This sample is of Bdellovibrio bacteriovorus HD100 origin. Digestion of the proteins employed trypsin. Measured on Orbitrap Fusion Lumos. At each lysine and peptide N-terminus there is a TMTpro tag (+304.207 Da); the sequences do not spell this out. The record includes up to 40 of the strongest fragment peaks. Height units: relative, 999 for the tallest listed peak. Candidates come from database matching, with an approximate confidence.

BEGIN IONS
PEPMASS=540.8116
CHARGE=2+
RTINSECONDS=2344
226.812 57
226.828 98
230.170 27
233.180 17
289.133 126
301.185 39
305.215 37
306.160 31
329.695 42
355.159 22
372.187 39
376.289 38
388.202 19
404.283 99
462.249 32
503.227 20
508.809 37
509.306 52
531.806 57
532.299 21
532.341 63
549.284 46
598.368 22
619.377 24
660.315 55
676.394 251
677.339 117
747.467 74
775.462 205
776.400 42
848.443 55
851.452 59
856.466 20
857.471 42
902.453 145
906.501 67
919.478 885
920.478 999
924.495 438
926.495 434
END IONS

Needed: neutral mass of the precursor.
1079.609 Da, from (m/z − 1.00728) × 2.

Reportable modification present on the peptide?
Negative.

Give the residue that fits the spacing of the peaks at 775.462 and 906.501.
gap=131.039; residue=methionine (M); residue mass=131.040

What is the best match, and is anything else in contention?
VQSGVMR
Chance of being right: 99%
Runners-up: none

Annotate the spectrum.
y2 = 306.160, y4 = 462.249, y5 = 549.284, y6 = 677.339, b1 = 404.283, b2 = 532.341, b3 = 619.377, b4 = 676.394, b5 = 775.462, b6 = 906.501, y2-NH3 = 289.133, y3-NH3 = 388.202, y6-NH3 = 660.315, a1 = 376.289, a5 = 747.467, p-H2O²⁺ = 531.806, p-NH3²⁺ = 532.299, internal-QSGV = 372.187, cleaved tag = 305.215

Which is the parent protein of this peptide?
FHA domain-containing protein (Bd0472, Q6MQJ4), residues 72 to 78.

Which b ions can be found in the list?
b1, b2, b3, b4, b5 and b6.

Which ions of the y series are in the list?
y2, y4, y5 and y6.